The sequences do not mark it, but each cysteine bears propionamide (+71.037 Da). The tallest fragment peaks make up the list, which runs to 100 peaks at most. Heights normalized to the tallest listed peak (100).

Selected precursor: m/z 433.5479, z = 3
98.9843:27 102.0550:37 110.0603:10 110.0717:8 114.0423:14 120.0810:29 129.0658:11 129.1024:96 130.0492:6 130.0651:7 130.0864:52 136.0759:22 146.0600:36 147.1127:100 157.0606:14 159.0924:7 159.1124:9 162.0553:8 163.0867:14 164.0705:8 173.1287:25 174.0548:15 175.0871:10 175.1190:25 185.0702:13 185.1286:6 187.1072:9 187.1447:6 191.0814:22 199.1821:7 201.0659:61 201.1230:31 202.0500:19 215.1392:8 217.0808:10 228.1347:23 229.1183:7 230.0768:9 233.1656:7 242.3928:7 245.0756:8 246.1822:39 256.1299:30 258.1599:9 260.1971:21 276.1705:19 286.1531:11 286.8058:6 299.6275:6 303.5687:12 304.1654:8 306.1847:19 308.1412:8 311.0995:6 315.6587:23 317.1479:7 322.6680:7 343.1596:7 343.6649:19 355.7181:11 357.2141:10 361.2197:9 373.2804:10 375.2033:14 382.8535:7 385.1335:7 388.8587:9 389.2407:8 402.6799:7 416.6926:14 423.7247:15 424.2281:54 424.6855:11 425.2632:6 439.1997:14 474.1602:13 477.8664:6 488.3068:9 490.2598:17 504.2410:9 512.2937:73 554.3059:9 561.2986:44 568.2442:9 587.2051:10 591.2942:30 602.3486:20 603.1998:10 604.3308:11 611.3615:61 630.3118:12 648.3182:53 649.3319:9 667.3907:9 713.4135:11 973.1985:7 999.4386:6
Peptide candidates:
1. KYM[Oxidation]EENDLLK 0.99
Modifications: oxidation on M3 | Chemical formula: C56H91N13O20S | Theoretical neutral mass: 1297.6224 Da | Explained intensity: 24% | Bond coverage: 8 of 9 | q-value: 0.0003 | Protein match: B-cell receptor-associated protein (BCAP31, Q5E9F1) | Observed mass: 1297.622 Da | Stretches of unproven order: K1-Y2
Labelled peaks: {"147.1127": "y1", "260.1971": "y2", "373.2804": "y3", "187.1447": "y3(2+)", "488.3068": "y4", "602.3486": "y5", "504.2410": "y8(2+)", "439.1997": "b3", "568.2442": "b4", "129.1024": "y1-H2O", "130.0864": "y1-NH3", "375.2033": "b3-CH4SO", "102.0550": "imm(E)", "136.0759": "imm(Y)"}

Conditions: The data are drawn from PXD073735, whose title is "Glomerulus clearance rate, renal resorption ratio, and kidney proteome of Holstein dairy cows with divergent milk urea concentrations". Origin (species): Bos taurus. Conditions of this sample: strain: German Holstein; material: kidney cortex and medulla; medium: total mixed ration, 15% crude protein. Proteins were cut into peptides with trypsin. MS used: Q Exactive HF.